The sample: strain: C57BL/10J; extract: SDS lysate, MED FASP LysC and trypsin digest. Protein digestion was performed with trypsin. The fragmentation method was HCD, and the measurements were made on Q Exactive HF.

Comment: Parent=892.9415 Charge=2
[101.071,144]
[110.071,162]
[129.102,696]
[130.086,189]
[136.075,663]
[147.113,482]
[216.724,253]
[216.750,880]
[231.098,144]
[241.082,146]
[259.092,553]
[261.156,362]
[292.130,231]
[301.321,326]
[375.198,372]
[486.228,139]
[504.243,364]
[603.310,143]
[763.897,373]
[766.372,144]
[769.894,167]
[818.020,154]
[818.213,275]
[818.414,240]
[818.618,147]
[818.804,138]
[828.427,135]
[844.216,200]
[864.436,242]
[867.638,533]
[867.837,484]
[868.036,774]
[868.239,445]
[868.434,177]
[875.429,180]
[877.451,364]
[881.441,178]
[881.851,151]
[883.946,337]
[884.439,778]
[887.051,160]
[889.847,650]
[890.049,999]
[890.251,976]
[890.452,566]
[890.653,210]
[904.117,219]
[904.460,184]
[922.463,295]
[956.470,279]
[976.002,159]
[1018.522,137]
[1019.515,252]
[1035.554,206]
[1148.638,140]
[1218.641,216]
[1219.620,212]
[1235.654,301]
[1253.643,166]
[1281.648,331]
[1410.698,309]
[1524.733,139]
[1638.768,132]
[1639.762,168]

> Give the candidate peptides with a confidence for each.
EEYQSLIRYVENNK, almost certain

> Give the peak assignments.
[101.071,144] imm. Q
[110.071,162] unassigned
[129.102,696] y1-H2O+
[130.086,189] y1-NH3+
[136.075,663] imm. Y
[147.113,482] y1+
[216.724,253] unassigned
[216.750,880] unassigned
[231.098,144] a2+
[241.082,146] b2-H2O+
[259.092,553] b2+
[261.156,362] y2+
[292.130,231] unassigned
[301.321,326] unassigned
[375.198,372] y3+
[486.228,139] y4-H2O+
[504.243,364] y4+
[603.310,143] y5+
[763.897,373] y12++
[766.372,144] y6+
[769.894,167] unassigned
[818.020,154] unassigned
[818.213,275] unassigned
[818.414,240] unassigned
[818.618,147] unassigned
[818.804,138] unassigned
[828.427,135] y13++
[844.216,200] unassigned
[864.436,242] unassigned
[867.638,533] unassigned
[867.837,484] unassigned
[868.036,774] unassigned
[868.239,445] unassigned
[868.434,177] unassigned
[875.429,180] unassigned
[877.451,364] unassigned
[881.441,178] unassigned
[881.851,151] unassigned
[883.946,337] precursor-H2O++
[884.439,778] precursor-NH3++
[887.051,160] unassigned
[889.847,650] unassigned
[890.049,999] unassigned
[890.251,976] unassigned
[890.452,566] unassigned
[890.653,210] unassigned
[904.117,219] unassigned
[904.460,184] y7-H2O+
[922.463,295] y7+
[956.470,279] unassigned
[976.002,159] unassigned
[1018.522,137] y8-NH3+
[1019.515,252] b8+
[1035.554,206] y8+
[1148.638,140] y9+
[1218.641,216] y10-NH3+
[1219.620,212] unassigned
[1235.654,301] y10+
[1253.643,166] unassigned
[1281.648,331] b10+
[1410.698,309] b11+
[1524.733,139] b12+
[1638.768,132] b13+
[1639.762,168] b13+ M+1

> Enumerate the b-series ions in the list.
b2, b8, b10, b11, b12 and b13.

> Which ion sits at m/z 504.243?
Assignment for m/z 504.243: y4+, i.e. the last 4 residues (ENNK), charge 1+.